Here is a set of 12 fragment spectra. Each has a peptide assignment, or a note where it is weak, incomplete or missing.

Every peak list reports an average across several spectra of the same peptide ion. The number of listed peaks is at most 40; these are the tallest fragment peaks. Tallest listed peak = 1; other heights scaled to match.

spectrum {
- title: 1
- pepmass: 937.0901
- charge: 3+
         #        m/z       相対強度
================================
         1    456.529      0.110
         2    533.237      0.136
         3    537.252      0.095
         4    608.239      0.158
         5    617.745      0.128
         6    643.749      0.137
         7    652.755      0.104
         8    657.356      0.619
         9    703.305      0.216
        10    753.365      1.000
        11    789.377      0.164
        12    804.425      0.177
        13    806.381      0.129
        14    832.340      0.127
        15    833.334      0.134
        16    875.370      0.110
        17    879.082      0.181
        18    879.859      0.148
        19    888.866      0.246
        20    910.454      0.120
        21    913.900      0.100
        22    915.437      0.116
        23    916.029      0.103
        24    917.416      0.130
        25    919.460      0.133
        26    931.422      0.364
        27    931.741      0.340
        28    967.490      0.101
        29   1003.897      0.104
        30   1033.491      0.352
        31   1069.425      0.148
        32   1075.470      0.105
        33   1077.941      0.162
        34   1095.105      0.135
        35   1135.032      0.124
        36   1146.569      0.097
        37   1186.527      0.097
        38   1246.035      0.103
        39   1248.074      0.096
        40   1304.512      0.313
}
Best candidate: SSMGMLHDASDTAPFDINDFPQLSGR (90%)
Mods: none | Elemental formula: C119H181N33O42S2 | Order taken from the database: S1-A13, P14-D16, P21-L23, S24-R26
Assignments:
- y6, 657.356
- y7, 804.425
- y8, 919.460
- y9, 1033.491
- y10, 1146.569
- y13²⁺, 753.365
- b13, 1304.512
- b13²⁺, 652.755
- b16²⁺, 832.340
- b17²⁺, 888.866
- b23²⁺, 1246.035
- b12-H2O²⁺, 608.239
- b13-H2O²⁺, 643.749
- b17-H2O²⁺, 879.859
- p-NH3³⁺, 931.422
- p-NH3³⁺ M+1, 931.741

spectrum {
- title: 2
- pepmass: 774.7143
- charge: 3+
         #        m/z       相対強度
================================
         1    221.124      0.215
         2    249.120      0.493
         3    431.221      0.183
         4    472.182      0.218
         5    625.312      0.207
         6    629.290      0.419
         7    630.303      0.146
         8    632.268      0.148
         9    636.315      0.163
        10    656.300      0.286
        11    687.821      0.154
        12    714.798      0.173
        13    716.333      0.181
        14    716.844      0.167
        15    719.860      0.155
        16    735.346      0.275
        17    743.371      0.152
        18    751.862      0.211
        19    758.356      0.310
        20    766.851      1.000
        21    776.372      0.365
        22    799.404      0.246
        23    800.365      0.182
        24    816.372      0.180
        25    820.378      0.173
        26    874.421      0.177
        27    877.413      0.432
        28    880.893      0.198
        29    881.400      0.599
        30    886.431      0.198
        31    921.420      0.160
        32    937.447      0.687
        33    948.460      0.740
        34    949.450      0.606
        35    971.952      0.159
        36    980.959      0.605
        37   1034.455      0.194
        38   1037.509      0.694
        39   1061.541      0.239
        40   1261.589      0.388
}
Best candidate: TFLSLEEAGLVEM[Oxidation]SGLSTHER (99%)
Mods: oxidation on M13 | Elemental formula: C99H160N26O36S | Order taken from the database: T1-F2, V11-M13, G15-L16, S17-R21
Assignments:
- y5, 629.290
- y7, 799.404
- y8, 886.431
- y11, 1261.589
- y12²⁺, 687.821
- y13²⁺, 716.333
- y14²⁺, 751.862
- y15²⁺, 816.372
- y16²⁺, 880.893
- y17²⁺, 937.447
- y18²⁺, 980.959
- y19²⁺, 1037.509
- b2, 249.120
- b7, 820.378
- b9, 948.460
- b10, 1061.541
- y14-CH4SO²⁺, 719.860
- y14-NH3²⁺, 743.371
- y18-H2O²⁺, 971.952
- b4-H2O, 431.221
- a2, 221.124
- y5 M+1, 630.303
- y13²⁺ M+1, 716.844
- b9 M+1, 949.450

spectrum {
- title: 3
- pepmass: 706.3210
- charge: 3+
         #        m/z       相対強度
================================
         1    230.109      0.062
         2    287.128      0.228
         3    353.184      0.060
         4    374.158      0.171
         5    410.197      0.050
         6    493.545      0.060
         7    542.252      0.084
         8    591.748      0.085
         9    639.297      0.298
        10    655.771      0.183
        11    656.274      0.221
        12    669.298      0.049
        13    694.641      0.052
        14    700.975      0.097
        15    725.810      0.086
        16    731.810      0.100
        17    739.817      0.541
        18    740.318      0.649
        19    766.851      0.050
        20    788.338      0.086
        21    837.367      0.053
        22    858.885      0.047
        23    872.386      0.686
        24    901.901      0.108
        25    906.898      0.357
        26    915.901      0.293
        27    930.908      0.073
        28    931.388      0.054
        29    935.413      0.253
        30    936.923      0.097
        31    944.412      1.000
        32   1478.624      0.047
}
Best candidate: [Acetyl]-SWFGHHHHNQPAPPASGPN (90%)
Mods: acetylation on the N-terminus | Elemental formula: C95H125N31O26 | Order taken from the database: S1-H7, H8-N9, P11-A12, P14-A15, P18-N19
Assignments:
- y2, 230.109
- y3, 287.128
- y4, 374.158
- y6, 542.252
- y7, 639.297
- b7, 931.388
- b9²⁺, 591.748
- b10²⁺, 655.771
- b12, 1478.624
- b12²⁺, 739.817
- b13²⁺, 788.338
- b15²⁺, 872.386
- b16²⁺, 915.901
- b17²⁺, 944.412
- b16-H2O²⁺, 906.898
- b17-H2O²⁺, 935.413
- int. PPASG, 410.197
- b10²⁺ M+1, 656.274
- b12²⁺ M+1, 740.318

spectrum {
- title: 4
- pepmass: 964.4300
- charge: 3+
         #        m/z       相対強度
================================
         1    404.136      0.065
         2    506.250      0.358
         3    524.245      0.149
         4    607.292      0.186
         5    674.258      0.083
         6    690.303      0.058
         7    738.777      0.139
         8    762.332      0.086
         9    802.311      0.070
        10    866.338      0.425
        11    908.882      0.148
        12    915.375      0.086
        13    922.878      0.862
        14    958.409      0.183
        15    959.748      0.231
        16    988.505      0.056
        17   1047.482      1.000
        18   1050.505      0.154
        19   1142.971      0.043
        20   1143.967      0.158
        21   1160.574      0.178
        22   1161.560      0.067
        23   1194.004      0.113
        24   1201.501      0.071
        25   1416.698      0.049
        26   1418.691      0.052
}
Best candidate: SNSDEEAHQYWQQQLPDDITPDFK (90%)
Mods: none | Elemental formula: C126H179N33O46 | Order taken from the database: S1-D4, E5-W11, P16-I19, P21-K24
Assignments:
- y4, 506.250
- y5, 607.292
- y9, 1047.482
- y9²⁺, 524.245
- y10, 1160.574
- y12, 1416.698
- b4, 404.136
- b11²⁺, 674.258
- b13²⁺, 802.311
- b14²⁺, 866.338
- b15²⁺, 922.878
- b19²⁺, 1142.971
- p-H2O³⁺, 958.409
- y10 M+1, 1161.560

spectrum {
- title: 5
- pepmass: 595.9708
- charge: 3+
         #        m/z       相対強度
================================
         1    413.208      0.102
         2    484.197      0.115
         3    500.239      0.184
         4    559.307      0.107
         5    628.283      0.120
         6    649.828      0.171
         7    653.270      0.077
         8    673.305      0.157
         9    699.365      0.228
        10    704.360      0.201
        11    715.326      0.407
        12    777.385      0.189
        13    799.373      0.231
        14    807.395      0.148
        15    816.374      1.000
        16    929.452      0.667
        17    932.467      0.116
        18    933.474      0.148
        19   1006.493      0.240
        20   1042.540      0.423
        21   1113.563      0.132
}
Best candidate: TASEVNAAILTSQSHEK (99%)
Mods: none | Elemental formula: C74H124N22O29 | Order taken from the database: T1-A2, S3-E4, N6-A7, S12-Q13, H15-K17
Assignments:
- y3, 413.208
- y4, 500.239
- y6, 715.326
- y7, 816.374
- y8, 929.452
- y9, 1042.540
- y10, 1113.563
- y12²⁺, 649.828
- y13²⁺, 699.365
- y15²⁺, 807.395
- b7, 673.305

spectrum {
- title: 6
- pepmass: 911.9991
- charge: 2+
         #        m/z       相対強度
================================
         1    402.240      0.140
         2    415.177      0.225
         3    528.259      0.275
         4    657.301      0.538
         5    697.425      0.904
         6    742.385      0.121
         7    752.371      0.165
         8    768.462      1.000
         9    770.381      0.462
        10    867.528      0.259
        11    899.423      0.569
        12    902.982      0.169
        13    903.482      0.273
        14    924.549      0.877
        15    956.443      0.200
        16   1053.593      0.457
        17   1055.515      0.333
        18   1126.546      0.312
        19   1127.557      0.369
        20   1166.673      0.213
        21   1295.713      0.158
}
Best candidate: TPSELELEGVAPVVNLR (99%)
Mods: none | Elemental formula: C80H135N21O27 | Order taken from the database: T1-E4, P12-V14, N15-R17
Assignments:
- y3, 402.240
- y6, 697.425
- y7, 768.462
- y8, 867.528
- y9, 924.549
- y10, 1053.593
- y11, 1166.673
- y12, 1295.713
- b4, 415.177
- b5, 528.259
- b6, 657.301
- b7, 770.381
- b8, 899.423
- b9, 956.443
- b10, 1055.515
- b11, 1126.546
- b7-H2O, 752.371
- a7, 742.385
- p-H2O²⁺, 902.982
- p-H2O²⁺ M+1, 903.482
- b11 M+1, 1127.557

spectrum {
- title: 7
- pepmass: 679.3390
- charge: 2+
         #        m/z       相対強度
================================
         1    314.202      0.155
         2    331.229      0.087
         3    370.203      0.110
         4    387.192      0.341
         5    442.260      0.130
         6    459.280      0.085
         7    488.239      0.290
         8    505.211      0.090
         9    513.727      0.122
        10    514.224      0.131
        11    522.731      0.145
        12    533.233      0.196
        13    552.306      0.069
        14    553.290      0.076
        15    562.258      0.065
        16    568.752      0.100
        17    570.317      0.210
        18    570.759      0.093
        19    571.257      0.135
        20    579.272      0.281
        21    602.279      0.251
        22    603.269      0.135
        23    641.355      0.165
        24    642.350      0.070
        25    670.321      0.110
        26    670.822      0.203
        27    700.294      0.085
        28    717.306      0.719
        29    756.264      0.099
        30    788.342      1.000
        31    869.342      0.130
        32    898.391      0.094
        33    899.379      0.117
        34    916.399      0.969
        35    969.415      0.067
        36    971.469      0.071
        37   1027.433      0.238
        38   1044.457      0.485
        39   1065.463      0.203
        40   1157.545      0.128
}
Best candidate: SLLQQANN[Deamidated]TPDR (50%) or SLLQQAN[Deamidated]NTPDR (45%)
Assignments for the leading candidate:
- y3, 387.192
- y4, 488.239
- y5, 603.269
- y6, 717.306
- y7, 788.342
- y8, 916.399
- y9, 1044.457
- y9²⁺, 522.731
- y10, 1157.545
- y10²⁺, 579.272
- b3, 314.202
- b4, 442.260
- b5, 570.317
- b6, 641.355
- b9, 971.469
- y8-H2O, 898.391
- y8-NH3, 899.379
- y9-NH3, 1027.433
- y9-H2O²⁺, 513.727
- y9-NH3²⁺, 514.224
- y10-NH3²⁺, 570.759
- b5-H2O, 552.306
- b5-NH3, 553.290
- p-H2O²⁺, 670.321
- p-NH3²⁺, 670.822
- int. LQQ, 370.203
- b6 M+1, 642.350

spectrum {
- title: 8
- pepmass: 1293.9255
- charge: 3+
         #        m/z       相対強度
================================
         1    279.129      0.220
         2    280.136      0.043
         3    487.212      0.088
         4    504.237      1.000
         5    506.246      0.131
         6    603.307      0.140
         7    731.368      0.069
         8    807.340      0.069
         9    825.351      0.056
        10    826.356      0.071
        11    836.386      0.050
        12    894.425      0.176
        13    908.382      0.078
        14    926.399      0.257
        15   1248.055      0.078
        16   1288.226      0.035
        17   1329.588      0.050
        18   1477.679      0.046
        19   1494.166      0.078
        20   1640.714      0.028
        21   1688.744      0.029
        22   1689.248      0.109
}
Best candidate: SYVSESTATPSLYGTNQSYTAPDHSQNVYQVPQPY (60%)
Assignments:
- y2, 279.129
- y4, 504.237
- y5, 603.307
- y6, 731.368
- y7, 894.425
- y14²⁺, 836.386
- y26²⁺, 1477.679
- b8, 825.351
- b9, 926.399
- b31²⁺, 1688.744
- y4-NH3, 487.212
- b8-H2O, 807.340
- b9-H2O, 908.382
- b16-H2O, 1640.714
- p-NH3³⁺, 1288.226
- y2 M+1, 280.136
- b31²⁺ M+1, 1689.248

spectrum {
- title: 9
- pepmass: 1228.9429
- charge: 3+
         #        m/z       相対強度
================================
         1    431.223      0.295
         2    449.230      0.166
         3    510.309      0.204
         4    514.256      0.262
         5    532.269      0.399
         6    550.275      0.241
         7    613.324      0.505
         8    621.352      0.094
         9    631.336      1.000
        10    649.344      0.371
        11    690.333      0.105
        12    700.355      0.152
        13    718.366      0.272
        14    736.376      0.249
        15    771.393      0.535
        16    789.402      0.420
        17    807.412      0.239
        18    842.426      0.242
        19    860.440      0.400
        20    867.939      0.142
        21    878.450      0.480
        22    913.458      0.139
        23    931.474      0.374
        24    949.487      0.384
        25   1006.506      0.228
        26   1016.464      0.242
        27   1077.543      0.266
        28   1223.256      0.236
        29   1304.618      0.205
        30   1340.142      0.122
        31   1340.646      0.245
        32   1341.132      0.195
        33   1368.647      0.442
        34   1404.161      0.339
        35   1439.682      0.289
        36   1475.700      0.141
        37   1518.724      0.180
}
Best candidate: TFTVTVSAAAGASSEQELAEGTLSWLSHDLDHVVR (90%)
Mods: none | Elemental formula: C160H250N44O56 | Order taken from the database: T1-V4, S13-E20, G21-D31, H32-R35
Assignments:
- y4, 510.309
- y15²⁺, 867.939
- y23²⁺, 1304.618
- y24²⁺, 1340.142
- y25²⁺, 1368.647
- y26²⁺, 1404.161
- y27²⁺, 1439.682
- y29²⁺, 1518.724
- b4, 449.230
- b5, 550.275
- b6, 649.344
- b7, 736.376
- b8, 807.412
- b9, 878.450
- b10, 949.487
- b11, 1006.506
- b12, 1077.543
- b4-H2O, 431.223
- b5-H2O, 532.269
- b6-H2O, 631.336
- b7-H2O, 718.366
- b8-H2O, 789.402
- b9-H2O, 860.440
- b10-H2O, 931.474
- a6, 621.352
- p-NH3³⁺, 1223.256
- y24²⁺ M+1, 1340.646
- y24²⁺ M+2, 1341.132

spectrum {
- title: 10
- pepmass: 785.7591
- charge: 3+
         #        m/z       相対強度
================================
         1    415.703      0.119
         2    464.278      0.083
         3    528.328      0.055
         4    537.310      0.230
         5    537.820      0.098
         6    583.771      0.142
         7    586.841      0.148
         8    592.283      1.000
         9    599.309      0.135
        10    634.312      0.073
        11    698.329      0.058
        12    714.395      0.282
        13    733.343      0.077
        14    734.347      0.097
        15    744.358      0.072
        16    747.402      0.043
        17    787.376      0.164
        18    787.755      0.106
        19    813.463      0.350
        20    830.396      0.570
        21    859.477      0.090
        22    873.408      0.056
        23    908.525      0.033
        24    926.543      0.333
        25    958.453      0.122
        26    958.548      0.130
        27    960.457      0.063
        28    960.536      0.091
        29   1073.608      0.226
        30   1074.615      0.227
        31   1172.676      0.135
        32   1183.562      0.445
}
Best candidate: TLLVTDAVIFVPQQPPEC[Carbamidomethyl]ISK (90%)
Mods: carbamidomethylation on C18 | Elemental formula: C107H175N25O32S | Order taken from the database: T1-T5, D6-A7, P12-Q13, P16-K21
Assignments:
- y6, 733.343
- y7, 830.396
- y7²⁺, 415.703
- y8, 958.453
- y10, 1183.562
- y10²⁺, 592.283
- b5, 528.328
- b7, 714.395
- b8, 813.463
- b9, 926.543
- b10, 1073.608
- b11, 1172.676
- y10-NH3²⁺, 583.771
- b9-H2O, 908.525
- b10 M+1, 1074.615

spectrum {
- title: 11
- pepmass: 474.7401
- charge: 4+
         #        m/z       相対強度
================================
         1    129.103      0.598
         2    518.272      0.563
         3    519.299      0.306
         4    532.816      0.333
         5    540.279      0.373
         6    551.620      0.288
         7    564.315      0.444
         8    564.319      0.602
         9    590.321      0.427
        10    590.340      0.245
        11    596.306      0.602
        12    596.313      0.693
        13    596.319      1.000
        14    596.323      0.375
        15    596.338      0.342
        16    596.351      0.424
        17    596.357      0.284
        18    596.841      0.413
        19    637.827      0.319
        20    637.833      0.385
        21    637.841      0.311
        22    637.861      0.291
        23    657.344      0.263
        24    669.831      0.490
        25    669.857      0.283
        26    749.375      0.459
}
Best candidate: SGVGVASM[Oxidation]GVM[Oxidation]RPELVM[Oxidation]K (60%)
Assignments:
- y8²⁺, 518.272
- y10²⁺, 596.313
- y11²⁺, 669.831
- y15³⁺, 551.620
- y1-H2O, 129.103
- y10-CH4SO²⁺, 564.315
- y11-CH4SO²⁺, 637.833
- b7-H2O, 540.279

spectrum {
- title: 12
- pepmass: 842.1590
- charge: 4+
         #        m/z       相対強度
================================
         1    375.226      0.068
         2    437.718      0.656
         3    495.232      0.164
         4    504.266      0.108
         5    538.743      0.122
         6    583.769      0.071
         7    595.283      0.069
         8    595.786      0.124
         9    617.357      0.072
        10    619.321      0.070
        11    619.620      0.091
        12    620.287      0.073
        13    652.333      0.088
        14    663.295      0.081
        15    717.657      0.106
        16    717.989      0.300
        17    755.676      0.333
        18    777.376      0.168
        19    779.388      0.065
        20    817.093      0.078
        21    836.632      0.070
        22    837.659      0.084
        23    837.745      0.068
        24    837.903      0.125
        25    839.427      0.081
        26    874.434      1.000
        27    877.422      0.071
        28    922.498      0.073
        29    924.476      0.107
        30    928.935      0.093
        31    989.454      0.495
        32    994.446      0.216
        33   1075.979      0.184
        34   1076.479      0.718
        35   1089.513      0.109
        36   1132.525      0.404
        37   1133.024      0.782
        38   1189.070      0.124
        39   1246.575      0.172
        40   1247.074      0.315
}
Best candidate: RVEEVGQDYLIESSHNMYLLDPC[Carbamidomethyl]LETVR (90%)
Mods: carbamidomethylation on C23 | Elemental formula: C145H229N39O49S2 | Order taken from the database: R1-Y9, I11-N16, T26-R28
Assignments:
- y3, 375.226
- y4, 504.266
- y5, 617.357
- y6, 777.376
- y7, 874.434
- y7²⁺, 437.718
- y8, 989.454
- y8²⁺, 495.232
- b9, 1076.479
- b9²⁺, 538.743
- b10²⁺, 595.283
- b16²⁺, 928.935
- b16³⁺, 619.620
- b17²⁺, 994.446
- b17³⁺, 663.295
- b18²⁺, 1075.979
- b18³⁺, 717.657
- b19²⁺, 1132.525
- b20²⁺, 1189.070
- b21²⁺, 1246.575
- b6-H2O, 652.333
- p-H2O⁴⁺, 837.659
- p-NH3⁴⁺, 837.903
- b19²⁺ M+1, 1133.024
- b21²⁺ M+1, 1247.074

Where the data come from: The sample derives from Zea mays. Fragment ions were generated by CID.